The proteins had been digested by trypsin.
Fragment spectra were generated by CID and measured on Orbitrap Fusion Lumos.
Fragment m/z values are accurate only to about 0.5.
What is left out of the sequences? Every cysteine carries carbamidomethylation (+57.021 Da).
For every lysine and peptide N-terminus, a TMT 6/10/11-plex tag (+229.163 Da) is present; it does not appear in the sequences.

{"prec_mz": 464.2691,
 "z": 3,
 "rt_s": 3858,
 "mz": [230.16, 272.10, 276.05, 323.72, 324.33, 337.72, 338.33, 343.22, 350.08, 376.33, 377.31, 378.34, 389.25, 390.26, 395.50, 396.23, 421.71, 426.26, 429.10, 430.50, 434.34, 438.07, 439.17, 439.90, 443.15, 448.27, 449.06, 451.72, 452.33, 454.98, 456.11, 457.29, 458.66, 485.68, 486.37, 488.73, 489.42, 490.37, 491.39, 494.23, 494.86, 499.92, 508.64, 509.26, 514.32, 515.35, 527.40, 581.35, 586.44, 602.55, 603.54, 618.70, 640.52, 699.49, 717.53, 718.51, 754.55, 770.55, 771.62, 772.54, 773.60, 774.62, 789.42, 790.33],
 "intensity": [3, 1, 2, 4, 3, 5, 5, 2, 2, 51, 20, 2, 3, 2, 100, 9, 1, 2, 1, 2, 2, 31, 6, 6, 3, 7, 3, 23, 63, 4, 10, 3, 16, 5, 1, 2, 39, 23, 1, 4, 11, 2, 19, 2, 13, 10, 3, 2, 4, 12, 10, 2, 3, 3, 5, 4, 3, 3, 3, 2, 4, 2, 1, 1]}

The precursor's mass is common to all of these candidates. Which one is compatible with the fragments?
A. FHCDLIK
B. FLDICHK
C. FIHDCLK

The answer is A. The b and y ion matches total 12 for A, 6 for B and 6 for C.

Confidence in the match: 99%
Ion assignments:
* 395.50 = b4^2+
* 376.33 = y1
* 489.42 = y2
* 451.72 = b5^2+
* 508.64 = b6^2+
* 458.66 = p-H2O^3+
* 514.32 = b2
* 602.55 = y3
* 717.53 = y4
* 337.72 = b3^2+
* 789.42 = b4